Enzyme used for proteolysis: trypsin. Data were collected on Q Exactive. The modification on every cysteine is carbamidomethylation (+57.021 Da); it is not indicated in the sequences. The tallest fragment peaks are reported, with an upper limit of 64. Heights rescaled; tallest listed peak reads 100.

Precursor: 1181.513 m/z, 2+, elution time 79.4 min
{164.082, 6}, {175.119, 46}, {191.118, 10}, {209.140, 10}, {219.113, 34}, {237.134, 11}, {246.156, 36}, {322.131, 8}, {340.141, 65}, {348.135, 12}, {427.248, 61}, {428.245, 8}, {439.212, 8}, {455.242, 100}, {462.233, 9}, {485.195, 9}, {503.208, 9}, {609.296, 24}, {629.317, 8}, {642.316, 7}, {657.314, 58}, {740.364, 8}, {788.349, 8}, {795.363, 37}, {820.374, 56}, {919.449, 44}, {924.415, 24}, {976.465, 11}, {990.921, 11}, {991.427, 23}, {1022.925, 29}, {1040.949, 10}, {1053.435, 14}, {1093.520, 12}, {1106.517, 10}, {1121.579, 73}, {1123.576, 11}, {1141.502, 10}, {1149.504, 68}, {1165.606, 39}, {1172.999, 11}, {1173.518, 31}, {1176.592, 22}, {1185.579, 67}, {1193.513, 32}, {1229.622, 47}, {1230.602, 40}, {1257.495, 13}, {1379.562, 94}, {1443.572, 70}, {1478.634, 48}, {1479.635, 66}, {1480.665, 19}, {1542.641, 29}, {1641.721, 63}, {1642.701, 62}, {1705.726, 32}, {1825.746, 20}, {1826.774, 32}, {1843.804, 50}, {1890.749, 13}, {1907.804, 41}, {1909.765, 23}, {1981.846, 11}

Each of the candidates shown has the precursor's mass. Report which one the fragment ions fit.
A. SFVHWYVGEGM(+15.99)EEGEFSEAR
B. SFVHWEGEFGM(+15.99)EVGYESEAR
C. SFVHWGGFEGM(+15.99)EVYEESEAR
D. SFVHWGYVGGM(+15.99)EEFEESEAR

Pick A, SFVHWYVGEGM(+15.99)EEGEFSEAR. Matches (b and y ions) = 15 for A, 5 for B, 7 for C and 7 for D.

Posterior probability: 99%
Fragment annotation: 175.12 y1; 246.16 y2; 462.23 y4; 609.30 y5; 629.32 a5; 657.31 b5; 795.36 y7; 820.37 b6; 919.45 b7; 924.42 y8; 976.47 b8; 1053.44 y9; 1149.50 p-CH4SO++; 1173.00 p-NH3++; 1193.51 y11-CH4SO; 1257.50 y11; 1443.57 y13; 1478.63 y14-CH4SO; 1479.64 y14-CH4SO isotope; 1542.64 y14; 1705.73 y15